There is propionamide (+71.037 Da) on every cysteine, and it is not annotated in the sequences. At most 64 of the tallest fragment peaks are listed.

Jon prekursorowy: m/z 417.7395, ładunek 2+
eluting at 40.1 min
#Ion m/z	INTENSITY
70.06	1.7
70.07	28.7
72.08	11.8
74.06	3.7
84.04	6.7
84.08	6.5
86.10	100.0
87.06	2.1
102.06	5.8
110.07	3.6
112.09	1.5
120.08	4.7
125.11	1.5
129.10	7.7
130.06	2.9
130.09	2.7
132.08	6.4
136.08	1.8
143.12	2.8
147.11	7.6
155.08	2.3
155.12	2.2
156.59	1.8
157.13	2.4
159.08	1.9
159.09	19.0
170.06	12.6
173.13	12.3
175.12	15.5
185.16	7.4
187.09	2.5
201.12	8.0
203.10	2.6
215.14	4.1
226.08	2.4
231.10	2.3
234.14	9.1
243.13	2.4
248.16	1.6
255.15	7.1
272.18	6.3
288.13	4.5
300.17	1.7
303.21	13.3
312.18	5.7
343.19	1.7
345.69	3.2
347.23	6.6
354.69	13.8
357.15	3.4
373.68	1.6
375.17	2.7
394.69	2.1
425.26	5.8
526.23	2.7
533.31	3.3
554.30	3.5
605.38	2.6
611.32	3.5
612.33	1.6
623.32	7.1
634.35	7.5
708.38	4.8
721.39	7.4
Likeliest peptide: LSTWISK
Confidence: firm, 99%
Modifications: none
Elemental formula: C39H63N9O11
Calculated mass: 833.4647 Da
Precursor error: -0.3 ppm
Bonds covered: 6 of 6
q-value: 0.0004
Protein: Sodium-coupled monocarboxylate transporter 2 (SLC5A12, A7MBD8)
Order not fixed by the main ion series: none
Interpreted peaks: {"74.06": "T immonium", "84.08": "K-NH3 immonium", "86.10": "L/I immonium", "129.10": "y1-H2O", "130.09": "y1-NH3", "147.11": "y1", "159.09": "W immonium", "173.13": "a2", "201.12": "b2", "234.14": "y2", "272.18": "int WI-CO", "288.13": "int TW", "300.17": "int WI", "347.23": "y3", "357.15": "int STW-H2O", "375.17": "int STW", "533.31": "y4", "634.35": "y5", "721.39": "y6"}

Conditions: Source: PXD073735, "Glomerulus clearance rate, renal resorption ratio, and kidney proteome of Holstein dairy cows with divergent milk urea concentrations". The sample is from Bos taurus. Conditions of this sample: strain: German Holstein; material: kidney cortex and medulla; medium: total mixed ration, 15% crude protein. The protein sample was treated with trypsin for digestion. Instrument | Q Exactive HF.